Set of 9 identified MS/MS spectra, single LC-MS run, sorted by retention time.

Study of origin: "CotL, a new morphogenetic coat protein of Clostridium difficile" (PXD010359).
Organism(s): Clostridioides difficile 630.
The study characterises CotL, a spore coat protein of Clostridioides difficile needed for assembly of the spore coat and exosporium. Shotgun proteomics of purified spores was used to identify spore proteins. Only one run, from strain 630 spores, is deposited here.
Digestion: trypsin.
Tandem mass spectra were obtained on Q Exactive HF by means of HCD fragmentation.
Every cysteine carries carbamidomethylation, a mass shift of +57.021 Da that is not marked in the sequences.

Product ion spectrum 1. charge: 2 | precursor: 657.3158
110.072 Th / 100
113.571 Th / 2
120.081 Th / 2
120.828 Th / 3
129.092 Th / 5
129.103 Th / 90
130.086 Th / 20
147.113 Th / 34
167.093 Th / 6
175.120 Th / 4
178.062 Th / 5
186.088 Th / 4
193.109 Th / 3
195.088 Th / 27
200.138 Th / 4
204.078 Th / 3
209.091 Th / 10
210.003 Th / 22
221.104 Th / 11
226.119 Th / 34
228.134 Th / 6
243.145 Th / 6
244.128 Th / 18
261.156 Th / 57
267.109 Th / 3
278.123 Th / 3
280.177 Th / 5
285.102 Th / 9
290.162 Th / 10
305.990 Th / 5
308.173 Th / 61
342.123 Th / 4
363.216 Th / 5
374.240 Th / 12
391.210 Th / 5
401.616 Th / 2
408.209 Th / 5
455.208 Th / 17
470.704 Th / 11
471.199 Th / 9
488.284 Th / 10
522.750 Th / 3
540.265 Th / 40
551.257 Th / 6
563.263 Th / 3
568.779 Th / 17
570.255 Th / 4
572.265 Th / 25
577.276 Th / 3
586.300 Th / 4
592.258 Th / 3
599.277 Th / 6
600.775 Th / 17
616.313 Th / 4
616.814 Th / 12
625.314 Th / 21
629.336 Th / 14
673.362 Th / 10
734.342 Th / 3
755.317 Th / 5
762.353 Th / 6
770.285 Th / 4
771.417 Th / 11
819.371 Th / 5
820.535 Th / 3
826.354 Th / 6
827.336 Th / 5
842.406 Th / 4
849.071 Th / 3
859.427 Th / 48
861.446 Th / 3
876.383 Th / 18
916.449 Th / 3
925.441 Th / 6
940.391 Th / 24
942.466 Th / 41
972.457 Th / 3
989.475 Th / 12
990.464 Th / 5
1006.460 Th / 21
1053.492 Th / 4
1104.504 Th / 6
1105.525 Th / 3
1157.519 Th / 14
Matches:
1. IGHM(+15.99)GENANLNK, probability 99%
PTMs: oxidation on M4 | Monoisotopic mass: 1312.6194 Da | Explained intensity: 74% | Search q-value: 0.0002
Annotation: 147.11 = y1 | 261.16 = y2 | 374.24 = y3 | 488.28 = y4 | 673.36 = y6 | 859.43 = y8 | 1006.46 = y9 | 572.27 = y10(2+) | 600.78 = y11(2+) | 308.17 = b3 | 455.21 = b4 | 755.32 = b7 | 826.35 = b8 | 940.39 = b9 | 470.70 = b9(2+) | 1053.49 = b10 | 129.10 = y1-H2O | 130.09 = y1-NH3 | 243.15 = y2-H2O | 244.13 = y2-NH3 | 842.41 = y8-NH3 | 942.47 = y9-CH4SO | 540.27 = y10-CH4SO(2+) | 563.26 = y10-H2O(2+) | 568.78 = y11-CH4SO(2+) | 592.26 = y11-NH3(2+) | 290.16 = b3-H2O | 391.21 = b4-CH4SO | 577.28 = b6-CH4SO | 762.35 = b8-CH4SO | 989.48 = b10-CH4SO | 280.18 = a3 | 625.31 = prec-CH4SO(2+) | 167.09 = internal GH-CO | 186.09 = internal NA | 195.09 = internal GH | 200.14 = internal NL-CO | 228.13 = internal NL | 285.10 = internal HM(+15.99) | 342.12 = internal GHM(+15.99) | 110.07 = Imm-H

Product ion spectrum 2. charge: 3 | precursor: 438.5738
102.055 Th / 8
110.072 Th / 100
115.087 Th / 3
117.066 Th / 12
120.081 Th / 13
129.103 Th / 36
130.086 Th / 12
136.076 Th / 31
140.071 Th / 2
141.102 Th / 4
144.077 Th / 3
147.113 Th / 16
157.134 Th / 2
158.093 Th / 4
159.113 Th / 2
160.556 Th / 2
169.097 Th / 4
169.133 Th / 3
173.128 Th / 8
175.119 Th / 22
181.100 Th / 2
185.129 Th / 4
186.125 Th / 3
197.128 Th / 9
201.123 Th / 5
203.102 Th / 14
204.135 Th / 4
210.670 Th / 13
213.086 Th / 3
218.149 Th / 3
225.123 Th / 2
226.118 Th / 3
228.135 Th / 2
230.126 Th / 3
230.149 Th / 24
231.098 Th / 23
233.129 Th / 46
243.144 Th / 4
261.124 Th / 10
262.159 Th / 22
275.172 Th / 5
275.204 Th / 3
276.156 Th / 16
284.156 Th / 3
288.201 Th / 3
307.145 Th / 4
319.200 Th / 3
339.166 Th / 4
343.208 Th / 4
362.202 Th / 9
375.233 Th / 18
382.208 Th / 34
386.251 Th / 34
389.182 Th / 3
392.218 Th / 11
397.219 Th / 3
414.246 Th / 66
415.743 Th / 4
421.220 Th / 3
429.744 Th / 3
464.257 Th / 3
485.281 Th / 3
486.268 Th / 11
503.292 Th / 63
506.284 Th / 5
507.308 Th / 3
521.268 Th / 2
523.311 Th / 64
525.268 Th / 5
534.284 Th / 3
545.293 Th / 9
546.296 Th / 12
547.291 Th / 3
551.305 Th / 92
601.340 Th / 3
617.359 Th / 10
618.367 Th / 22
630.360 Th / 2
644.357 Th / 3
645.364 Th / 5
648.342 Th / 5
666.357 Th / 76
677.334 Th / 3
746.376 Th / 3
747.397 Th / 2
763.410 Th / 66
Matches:
1. RVSAHPYQSLR, probability 99%
PTMs: none | Monoisotopic mass: 1312.7000 Da | Explained intensity: 67% | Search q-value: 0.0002
Annotation: 175.12 = y1 | 288.20 = y2 | 375.23 = y3 | 503.29 = y4 | 666.36 = y5 | 763.41 = y6 | 382.21 = y6(2+) | 343.21 = b3 | 414.25 = b4 | 551.31 = b5 | 276.16 = b5(2+) | 158.09 = y1-NH3 | 485.28 = y4-H2O | 486.27 = y4-NH3 | 243.14 = y4-H2O(2+) | 648.34 = y5-H2O | 746.38 = y6-NH3 | 397.22 = b4-NH3 | 534.28 = b5-NH3 | 386.25 = a4 | 523.31 = a5 | 173.13 = internal SL-CO | 201.12 = internal SL | 233.13 = internal PY-CO | 261.12 = internal PY | 389.18 = internal PYQ | 110.07 = Imm-H | 136.08 = Imm-Y

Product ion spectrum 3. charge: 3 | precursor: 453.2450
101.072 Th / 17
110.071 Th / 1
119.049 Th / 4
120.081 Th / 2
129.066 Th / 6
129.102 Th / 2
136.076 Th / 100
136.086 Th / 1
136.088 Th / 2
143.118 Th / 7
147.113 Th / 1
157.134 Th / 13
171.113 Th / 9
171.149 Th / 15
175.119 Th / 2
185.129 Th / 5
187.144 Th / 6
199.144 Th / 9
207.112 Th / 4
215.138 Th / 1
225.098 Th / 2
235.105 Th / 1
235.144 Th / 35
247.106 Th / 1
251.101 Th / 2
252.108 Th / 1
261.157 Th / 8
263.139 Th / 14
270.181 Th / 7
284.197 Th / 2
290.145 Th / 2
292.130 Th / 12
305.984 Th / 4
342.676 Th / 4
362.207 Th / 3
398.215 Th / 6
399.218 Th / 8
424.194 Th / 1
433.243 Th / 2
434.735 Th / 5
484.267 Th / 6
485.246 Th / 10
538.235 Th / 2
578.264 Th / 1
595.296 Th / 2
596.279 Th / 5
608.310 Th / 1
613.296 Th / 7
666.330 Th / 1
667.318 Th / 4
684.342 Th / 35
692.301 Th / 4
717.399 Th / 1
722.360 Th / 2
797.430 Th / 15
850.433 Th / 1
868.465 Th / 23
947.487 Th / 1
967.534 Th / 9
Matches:
1. GAYVVAIAQSHNK, probability 99%
PTMs: none | Monoisotopic mass: 1356.7150 Da | Explained intensity: 89% | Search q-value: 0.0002
Annotation: 147.11 = y1 | 261.16 = y2 | 398.22 = y3 | 485.25 = y4 | 684.34 = y6 | 342.68 = y6(2+) | 797.43 = y7 | 399.22 = y7(2+) | 868.47 = y8 | 434.74 = y8(2+) | 967.53 = y9 | 484.27 = y9(2+) | 129.07 = b2 | 292.13 = b3 | 129.10 = y1-H2O | 595.30 = y5-H2O | 596.28 = y5-NH3 | 666.33 = y6-H2O | 667.32 = y6-NH3 | 101.07 = a2 | 143.12 = internal VA-CO | 157.13 = internal AI-CO | 171.11 = internal VA | 171.15 = internal VV-CO | 185.13 = internal AI | 199.14 = internal VV | 225.10 = internal SH | 235.14 = internal YV-CO | 252.11 = internal HN | 263.14 = internal YV | 270.18 = internal VVA | 284.20 = internal VAI | 362.21 = internal YVV | 424.19 = internal AQSH | 433.24 = internal AYVV | 110.07 = Imm-H | 136.08 = Imm-Y

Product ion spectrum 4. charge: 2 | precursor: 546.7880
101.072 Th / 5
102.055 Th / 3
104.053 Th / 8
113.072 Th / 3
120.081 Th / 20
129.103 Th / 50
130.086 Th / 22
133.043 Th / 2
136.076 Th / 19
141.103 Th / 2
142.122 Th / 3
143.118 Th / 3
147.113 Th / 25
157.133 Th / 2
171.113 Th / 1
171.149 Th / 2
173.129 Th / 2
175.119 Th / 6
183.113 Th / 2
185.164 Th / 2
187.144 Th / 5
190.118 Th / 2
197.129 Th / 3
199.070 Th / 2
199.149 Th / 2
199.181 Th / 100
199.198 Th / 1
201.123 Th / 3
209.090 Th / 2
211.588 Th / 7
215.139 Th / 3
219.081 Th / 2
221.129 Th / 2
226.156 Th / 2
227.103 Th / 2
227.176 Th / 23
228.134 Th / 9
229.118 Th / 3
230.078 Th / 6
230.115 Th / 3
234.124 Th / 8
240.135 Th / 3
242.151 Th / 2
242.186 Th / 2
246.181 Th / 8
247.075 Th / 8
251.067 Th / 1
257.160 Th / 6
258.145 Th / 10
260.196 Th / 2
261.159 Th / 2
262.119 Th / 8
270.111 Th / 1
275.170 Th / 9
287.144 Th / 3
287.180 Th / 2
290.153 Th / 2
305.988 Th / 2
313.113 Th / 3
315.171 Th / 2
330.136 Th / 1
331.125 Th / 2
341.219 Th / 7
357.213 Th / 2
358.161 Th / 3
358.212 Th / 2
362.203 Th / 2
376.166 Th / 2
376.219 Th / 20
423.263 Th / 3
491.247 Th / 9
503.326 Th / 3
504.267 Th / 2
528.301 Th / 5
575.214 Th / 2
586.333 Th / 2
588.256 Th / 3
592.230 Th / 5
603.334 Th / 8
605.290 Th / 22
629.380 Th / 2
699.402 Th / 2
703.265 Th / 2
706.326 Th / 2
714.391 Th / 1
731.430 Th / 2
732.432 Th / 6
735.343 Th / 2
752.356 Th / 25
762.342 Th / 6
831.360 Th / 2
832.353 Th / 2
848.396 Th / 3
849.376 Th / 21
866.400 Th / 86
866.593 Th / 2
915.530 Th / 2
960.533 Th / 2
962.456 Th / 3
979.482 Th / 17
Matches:
1. IINFNDTQK, probability 99%
PTMs: none | Monoisotopic mass: 1091.5611 Da | Explained intensity: 71% | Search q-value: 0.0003
Annotation: 147.11 = y1 | 275.17 = y2 | 376.22 = y3 | 491.25 = y4 | 605.29 = y5 | 752.36 = y6 | 866.40 = y7 | 979.48 = y8 | 227.18 = b2 | 341.22 = b3 | 129.10 = y1-H2O | 130.09 = y1-NH3 | 257.16 = y2-H2O | 258.15 = y2-NH3 | 358.21 = y3-H2O | 848.40 = y7-H2O | 849.38 = y7-NH3 | 962.46 = y8-NH3 | 199.18 = a2 | 228.13 = internal IN | 230.08 = internal ND | 230.12 = internal TQ | 234.12 = internal NF-CO | 262.12 = internal NF | 313.11 = internal NDT-H2O | 331.13 = internal NDT | 101.07 = Imm-Q | 120.08 = Imm-F

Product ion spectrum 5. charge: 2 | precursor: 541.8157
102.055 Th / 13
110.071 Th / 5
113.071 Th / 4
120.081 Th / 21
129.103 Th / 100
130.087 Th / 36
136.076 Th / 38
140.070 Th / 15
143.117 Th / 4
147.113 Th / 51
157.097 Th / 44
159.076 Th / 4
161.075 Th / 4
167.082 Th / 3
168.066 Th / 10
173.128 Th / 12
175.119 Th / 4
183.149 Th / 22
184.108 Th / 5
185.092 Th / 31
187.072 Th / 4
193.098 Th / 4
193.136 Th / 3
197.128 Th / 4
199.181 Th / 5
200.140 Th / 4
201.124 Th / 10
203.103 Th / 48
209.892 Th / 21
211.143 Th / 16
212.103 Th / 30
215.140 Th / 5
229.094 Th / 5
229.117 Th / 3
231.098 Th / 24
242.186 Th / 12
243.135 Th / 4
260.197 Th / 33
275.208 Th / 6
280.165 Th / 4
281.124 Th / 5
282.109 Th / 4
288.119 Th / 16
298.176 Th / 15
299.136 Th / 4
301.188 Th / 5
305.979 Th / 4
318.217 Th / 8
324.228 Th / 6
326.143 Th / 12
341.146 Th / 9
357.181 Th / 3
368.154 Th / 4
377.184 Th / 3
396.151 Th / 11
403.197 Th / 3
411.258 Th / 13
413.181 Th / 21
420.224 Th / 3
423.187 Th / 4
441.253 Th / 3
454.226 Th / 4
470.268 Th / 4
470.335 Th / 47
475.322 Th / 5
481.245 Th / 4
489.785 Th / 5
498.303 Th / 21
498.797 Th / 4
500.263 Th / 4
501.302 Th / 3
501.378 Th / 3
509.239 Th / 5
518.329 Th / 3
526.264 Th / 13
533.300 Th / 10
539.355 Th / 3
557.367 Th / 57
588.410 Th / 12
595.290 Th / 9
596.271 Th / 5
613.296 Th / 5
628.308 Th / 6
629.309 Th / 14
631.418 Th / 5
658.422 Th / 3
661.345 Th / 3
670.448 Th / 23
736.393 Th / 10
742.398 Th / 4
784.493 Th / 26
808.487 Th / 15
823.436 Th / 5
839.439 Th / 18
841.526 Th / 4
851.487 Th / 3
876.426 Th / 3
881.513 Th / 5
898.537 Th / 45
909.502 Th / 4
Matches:
1. SPNNISPIIK, probability 99%
PTMs: none | Monoisotopic mass: 1081.6132 Da | Explained intensity: 62% | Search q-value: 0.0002
Annotation: 147.11 = y1 | 260.20 = y2 | 470.34 = y4 | 557.37 = y5 | 670.45 = y6 | 784.49 = y7 | 898.54 = y8 | 498.30 = y9(2+) | 185.09 = b2 | 299.14 = b3 | 413.18 = b4 | 526.26 = b5 | 613.30 = b6 | 823.44 = b8 | 129.10 = y1-H2O | 130.09 = y1-NH3 | 242.19 = y2-H2O | 539.36 = y5-H2O | 881.51 = y8-NH3 | 489.79 = y9-NH3(2+) | 167.08 = b2-H2O | 281.12 = b3-H2O | 282.11 = b3-NH3 | 396.15 = b4-NH3 | 509.24 = b5-NH3 | 595.29 = b6-H2O | 596.27 = b6-NH3 | 157.10 = a2 | 533.30 = prec-NH3(2+) | 173.13 = internal IS-CO | 183.15 = internal PI-CO | 184.11 = internal PN-CO | 201.12 = internal IS | 211.14 = internal PI | 212.10 = internal PN | 229.09 = internal NN | 280.17 = internal ISP-H2O | 298.18 = internal ISP | 324.23 = internal PII | 411.26 = internal ISPI

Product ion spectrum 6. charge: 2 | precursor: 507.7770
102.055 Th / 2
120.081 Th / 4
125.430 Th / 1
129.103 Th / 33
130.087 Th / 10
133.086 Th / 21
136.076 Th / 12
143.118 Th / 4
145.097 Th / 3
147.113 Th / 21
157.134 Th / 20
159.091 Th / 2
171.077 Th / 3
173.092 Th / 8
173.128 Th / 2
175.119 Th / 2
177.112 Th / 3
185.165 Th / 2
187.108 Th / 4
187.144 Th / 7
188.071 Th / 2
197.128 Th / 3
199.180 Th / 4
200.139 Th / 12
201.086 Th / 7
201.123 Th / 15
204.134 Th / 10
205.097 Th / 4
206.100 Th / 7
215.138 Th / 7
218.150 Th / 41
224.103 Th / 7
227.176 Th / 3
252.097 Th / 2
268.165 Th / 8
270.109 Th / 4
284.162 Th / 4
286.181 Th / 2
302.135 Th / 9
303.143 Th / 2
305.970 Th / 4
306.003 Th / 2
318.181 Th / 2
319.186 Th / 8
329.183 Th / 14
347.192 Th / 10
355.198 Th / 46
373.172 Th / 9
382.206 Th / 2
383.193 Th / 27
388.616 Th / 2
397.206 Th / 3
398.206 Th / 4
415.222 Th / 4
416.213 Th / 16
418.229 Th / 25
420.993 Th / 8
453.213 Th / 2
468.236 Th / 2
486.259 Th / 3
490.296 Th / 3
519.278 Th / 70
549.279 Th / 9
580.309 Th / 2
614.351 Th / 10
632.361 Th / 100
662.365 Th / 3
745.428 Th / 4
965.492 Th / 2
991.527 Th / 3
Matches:
1. (-17.03)-QSAILTAEAK, probability 99%
PTMs: cyclisation to pyroglutamate on the N-terminus | Monoisotopic mass: 1013.5393 Da | Explained intensity: 71% | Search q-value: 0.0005
Annotation: 147.11 = y1 | 218.15 = y2 | 347.19 = y3 | 418.23 = y4 | 519.28 = y5 | 632.36 = y6 | 270.11 = b3 | 383.19 = b4 | 129.10 = y1-H2O | 130.09 = y1-NH3 | 200.14 = y2-H2O | 201.12 = y2-NH3 | 329.18 = y3-H2O | 614.35 = y6-H2O | 252.10 = b3-H2O | 171.08 = a2 | 355.20 = a4 | 145.10 = internal TA-CO | 173.09 = internal TA | 187.14 = internal LT-CO | 197.13 = internal LT-H2O | 199.18 = internal IL-CO | 201.09 = internal AE | 215.14 = internal LT | 227.18 = internal IL | 302.14 = internal TAE | 373.17 = internal TAEA | 415.22 = internal LTAE | 102.06 = Imm-E

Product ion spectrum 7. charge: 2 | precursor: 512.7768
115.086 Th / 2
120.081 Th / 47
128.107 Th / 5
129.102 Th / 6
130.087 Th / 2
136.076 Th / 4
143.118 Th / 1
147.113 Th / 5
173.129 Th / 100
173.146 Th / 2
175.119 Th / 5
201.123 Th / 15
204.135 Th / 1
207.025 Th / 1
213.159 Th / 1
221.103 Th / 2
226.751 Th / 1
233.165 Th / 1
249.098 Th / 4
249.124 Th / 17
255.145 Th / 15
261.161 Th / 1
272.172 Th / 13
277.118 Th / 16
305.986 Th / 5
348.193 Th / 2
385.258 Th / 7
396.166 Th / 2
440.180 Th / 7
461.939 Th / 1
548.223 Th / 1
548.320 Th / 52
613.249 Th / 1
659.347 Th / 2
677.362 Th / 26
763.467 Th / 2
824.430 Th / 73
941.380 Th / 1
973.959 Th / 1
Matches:
1. SIFEYLPR, probability 99%
PTMs: none | Monoisotopic mass: 1023.5389 Da | Explained intensity: 89% | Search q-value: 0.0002
Annotation: 175.12 = y1 | 272.17 = y2 | 385.26 = y3 | 548.32 = y4 | 677.36 = y5 | 824.43 = y6 | 201.12 = b2 | 348.19 = b3 | 255.15 = y2-NH3 | 659.35 = y5-H2O | 173.13 = a2 | 233.17 = internal IF-CO | 249.12 = internal FE-CO | 261.16 = internal IF | 277.12 = internal FE | 440.18 = internal FEY | 120.08 = Imm-F | 136.08 = Imm-Y

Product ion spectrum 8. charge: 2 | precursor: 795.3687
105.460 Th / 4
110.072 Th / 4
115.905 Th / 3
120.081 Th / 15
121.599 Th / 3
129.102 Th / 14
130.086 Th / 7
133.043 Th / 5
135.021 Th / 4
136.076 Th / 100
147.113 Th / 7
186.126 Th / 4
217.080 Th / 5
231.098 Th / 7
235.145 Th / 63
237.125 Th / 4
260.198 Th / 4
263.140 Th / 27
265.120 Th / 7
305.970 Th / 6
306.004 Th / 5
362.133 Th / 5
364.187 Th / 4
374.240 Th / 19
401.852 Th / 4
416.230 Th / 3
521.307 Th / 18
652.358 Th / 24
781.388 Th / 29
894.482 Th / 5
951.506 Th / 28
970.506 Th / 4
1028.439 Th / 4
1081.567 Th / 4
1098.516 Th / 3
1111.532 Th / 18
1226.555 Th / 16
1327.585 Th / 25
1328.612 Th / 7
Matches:
1. VYTDCGIEMFNLK, probability 99%
PTMs: only the fixed ones | Monoisotopic mass: 1588.7266 Da | Explained intensity: 86% | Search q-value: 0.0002
Annotation: 147.11 = y1 | 260.20 = y2 | 374.24 = y3 | 521.31 = y4 | 652.36 = y5 | 781.39 = y6 | 894.48 = y7 | 951.51 = y8 | 1111.53 = y9 | 1226.56 = y10 | 1327.59 = y11 | 263.14 = b2 | 364.19 = b3 | 129.10 = y1-H2O | 130.09 = y1-NH3 | 235.15 = a2 | 217.08 = internal TD | 237.13 = internal YT-CO | 265.12 = internal YT | 120.08 = Imm-F | 133.04 = Imm-C(cam) | 136.08 = Imm-Y

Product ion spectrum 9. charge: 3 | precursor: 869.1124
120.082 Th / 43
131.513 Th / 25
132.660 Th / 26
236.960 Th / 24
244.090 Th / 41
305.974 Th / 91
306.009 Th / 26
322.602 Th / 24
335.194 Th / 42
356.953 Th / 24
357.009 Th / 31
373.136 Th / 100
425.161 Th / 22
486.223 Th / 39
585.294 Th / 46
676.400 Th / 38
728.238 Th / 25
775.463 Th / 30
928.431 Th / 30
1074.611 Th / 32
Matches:
1. NEEIVVEDVAASFQEAVVEVLSTK, probability 90%
PTMs: none | Monoisotopic mass: 2604.3170 Da | Explained intensity: 58% | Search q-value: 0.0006
Annotation: 335.19 = y3 | 676.40 = y6 | 775.46 = y7 | 1074.61 = y10 | 244.09 = b2 | 373.14 = b3 | 486.22 = b4 | 585.29 = b5 | 928.43 = b8 | 120.08 = Imm-F